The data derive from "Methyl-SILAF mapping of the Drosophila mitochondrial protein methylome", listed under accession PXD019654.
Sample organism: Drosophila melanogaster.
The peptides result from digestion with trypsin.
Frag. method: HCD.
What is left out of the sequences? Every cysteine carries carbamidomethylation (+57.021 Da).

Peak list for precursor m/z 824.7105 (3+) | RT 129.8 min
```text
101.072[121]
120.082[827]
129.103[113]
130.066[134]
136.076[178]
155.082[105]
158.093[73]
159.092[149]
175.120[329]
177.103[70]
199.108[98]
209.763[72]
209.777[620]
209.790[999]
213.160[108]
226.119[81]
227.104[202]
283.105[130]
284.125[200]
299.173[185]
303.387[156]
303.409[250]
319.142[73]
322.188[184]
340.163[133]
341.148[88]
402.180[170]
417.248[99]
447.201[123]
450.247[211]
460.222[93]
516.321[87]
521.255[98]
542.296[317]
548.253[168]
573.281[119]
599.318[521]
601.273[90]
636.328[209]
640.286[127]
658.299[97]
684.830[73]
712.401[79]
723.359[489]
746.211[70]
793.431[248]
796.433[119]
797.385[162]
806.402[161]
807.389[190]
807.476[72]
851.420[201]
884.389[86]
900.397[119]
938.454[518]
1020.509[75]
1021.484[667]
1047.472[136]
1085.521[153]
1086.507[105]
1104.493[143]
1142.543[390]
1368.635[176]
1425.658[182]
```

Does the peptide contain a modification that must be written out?
No.

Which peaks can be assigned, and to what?
175.120,y1
322.188,y2
450.247,y3
636.328,y4
723.359,y5
851.420,y6
938.454,y7
1085.521,y8
1142.543,y9
1368.635,y11
684.830,y11^2
1425.658,y12
447.201,b5
601.273,b7
658.299,b8
900.397,b12
1047.472,b13
1104.493,b14
283.105,b4-17
640.286,b8-18
101.072,a1
158.093,a2
573.281,a7
155.082,int(PG)
199.108,int(PE-28)
227.104,int(PE)
284.125,int(GPE)
319.142,int(GGGF)
340.163,int(PGGGA)
341.148,int(GPEG)
402.180,int(QSW)
120.082,immonium F
159.092,immonium W

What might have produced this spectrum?
QGGGFPGGGAGGFGPEGFSQSWQFR
Probability: 99%
Other contenders: -

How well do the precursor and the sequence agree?
m/z calculated: 824.7087. Resulting error: +2.2 ppm.